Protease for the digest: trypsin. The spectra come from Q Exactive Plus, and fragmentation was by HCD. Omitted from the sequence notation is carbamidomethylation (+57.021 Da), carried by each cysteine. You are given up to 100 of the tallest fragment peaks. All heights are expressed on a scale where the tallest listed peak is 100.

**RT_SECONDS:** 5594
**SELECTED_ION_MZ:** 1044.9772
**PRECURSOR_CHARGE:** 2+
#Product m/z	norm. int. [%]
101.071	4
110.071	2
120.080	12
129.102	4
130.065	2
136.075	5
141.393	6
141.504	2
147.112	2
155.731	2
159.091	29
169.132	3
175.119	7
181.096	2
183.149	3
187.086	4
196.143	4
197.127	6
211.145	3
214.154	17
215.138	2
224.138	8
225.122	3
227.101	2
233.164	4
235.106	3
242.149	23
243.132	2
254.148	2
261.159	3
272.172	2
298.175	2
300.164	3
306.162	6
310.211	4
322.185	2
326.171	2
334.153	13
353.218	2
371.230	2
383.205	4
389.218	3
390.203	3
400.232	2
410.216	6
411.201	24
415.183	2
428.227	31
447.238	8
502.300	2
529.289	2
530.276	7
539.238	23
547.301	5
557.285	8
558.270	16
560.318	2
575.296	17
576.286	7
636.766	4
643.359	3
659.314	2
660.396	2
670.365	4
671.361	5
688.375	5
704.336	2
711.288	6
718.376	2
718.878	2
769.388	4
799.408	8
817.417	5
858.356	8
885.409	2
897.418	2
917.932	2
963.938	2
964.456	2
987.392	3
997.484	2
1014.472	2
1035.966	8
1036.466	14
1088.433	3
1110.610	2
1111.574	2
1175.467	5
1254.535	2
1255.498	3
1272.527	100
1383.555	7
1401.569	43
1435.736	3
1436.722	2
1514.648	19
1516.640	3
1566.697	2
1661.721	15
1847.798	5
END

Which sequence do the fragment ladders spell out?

At charge 2+, a precursor m/z of 1044.9772 gives a neutral mass of 2087.940 Da.

y series from the C-terminal end, starting value H2O + H+ (19.018):
y1 175.119: +156.101 = R
y2 322.185: +147.066 = F
y4 539.238: +217.053 = possibly C(+57.02) + G
y6 711.288: +172.050 = possibly D + G
y7 858.356: +147.068 = F
y8 987.392: +129.036 = E
y9 1088.433: +101.041 = T
y10 1175.467: +87.034 = S
y11 1272.527: +97.060 = P
y12 1401.569: +129.042 = E
y13 1514.648: +113.079 = L/I
y14 1661.721: +147.073 = F
y15 1847.798: +186.077 = W
Step from the last y ion to MH+: 241.15 = possibly L/I + Q

Starting from a proton (1.007), the b series reads from the N-terminus:
b2 242.149: +241.142 = possibly L/I + Q
b3 428.227: +186.078 = W
b4 575.296: +147.069 = F
b5 688.375: +113.079 = L/I
b6 817.417: +129.042 = E

That gives <gap 241.142>WFLEPSTEF<gap 172.050><gap 217.053>FR; these steps do not settle the rest. Each L may be isoleucine.

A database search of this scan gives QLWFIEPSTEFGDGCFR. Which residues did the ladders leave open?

241.142: QL, 241.143 by calculation
172.050: GD, 172.048 by calculation
217.053: GC[Carbamidomethyl], 217.052 by calculation
Calculated mass 2087.941 Da; observed 2087.940 Da.

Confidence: 0.99
Marked peaks:
y1: 175.119
y2: 322.185
y4: 539.238
y6: 711.288
y7: 858.356
y8: 987.392
y9: 1088.433
y10: 1175.467
y11: 1272.527
y11^2: 636.766
y12: 1401.569
y13: 1514.648
y14: 1661.721
y15: 1847.798
b2: 242.149
b3: 428.227
b4: 575.296
b5: 688.375
b6: 817.417
y11-NH3: 1255.498
y12-H2O: 1383.555
b2-H2O: 224.138
b2-NH3: 225.122
b3-H2O: 410.216
b3-NH3: 411.201
b4-H2O: 557.285
b4-NH3: 558.270
b5-H2O: 670.365
b6-H2O: 799.408
a1: 101.071
a2: 214.154
a3: 400.232
a4: 547.301
precursor-H2O^2: 1035.966
precursor-NH3^2: 1036.466
internal IE-CO: 215.138
internal EP: 227.101
internal FI-CO: 233.164
internal IE: 243.132
internal FI: 261.159
internal WF: 334.153
internal FIE: 390.203
internal EPST: 415.183
internal LWF: 447.238
internal LWFI: 560.318
F immonium: 120.080
W immonium: 159.091